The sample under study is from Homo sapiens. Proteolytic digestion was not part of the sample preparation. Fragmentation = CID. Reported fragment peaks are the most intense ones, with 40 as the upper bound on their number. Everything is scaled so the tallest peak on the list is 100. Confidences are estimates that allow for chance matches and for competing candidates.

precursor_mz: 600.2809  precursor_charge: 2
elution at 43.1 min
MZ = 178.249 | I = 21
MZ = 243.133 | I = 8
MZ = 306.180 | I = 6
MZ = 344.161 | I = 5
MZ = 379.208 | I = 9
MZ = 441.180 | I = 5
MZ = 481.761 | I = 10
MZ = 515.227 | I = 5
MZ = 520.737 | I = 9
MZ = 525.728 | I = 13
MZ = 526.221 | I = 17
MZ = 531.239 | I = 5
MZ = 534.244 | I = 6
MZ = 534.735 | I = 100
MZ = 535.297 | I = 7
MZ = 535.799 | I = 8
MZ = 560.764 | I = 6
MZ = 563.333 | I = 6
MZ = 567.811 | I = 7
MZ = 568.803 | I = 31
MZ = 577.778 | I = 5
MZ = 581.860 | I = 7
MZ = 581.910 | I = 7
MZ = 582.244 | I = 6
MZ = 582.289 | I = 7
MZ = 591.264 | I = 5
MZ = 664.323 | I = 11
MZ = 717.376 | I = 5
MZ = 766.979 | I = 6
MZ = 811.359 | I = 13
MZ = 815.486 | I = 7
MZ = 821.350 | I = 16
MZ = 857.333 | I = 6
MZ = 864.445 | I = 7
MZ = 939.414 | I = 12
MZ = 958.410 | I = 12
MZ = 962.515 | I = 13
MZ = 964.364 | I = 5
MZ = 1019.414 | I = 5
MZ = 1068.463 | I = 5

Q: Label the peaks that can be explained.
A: 821.35: y7, 958.41: y8, 515.23: y9++, 379.21: b4, 664.32: b7, 811.36: b8, 939.41: b9, 1068.46: b10, 534.74: b10++, 243.13: y2-H2O, 525.73: b10-H2O++, 526.22: b10-NH3++

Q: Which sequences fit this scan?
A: GLAHPGMM(ox)QEL
Probability: 90%
Could also be: GLAHPGM(ox)MQEL 10%

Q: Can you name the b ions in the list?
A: b4, b7, b8, b9 and b10.

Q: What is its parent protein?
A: Apolipoprotein B receptor (APOBR, Q0VD83), residues 1077 to 1087.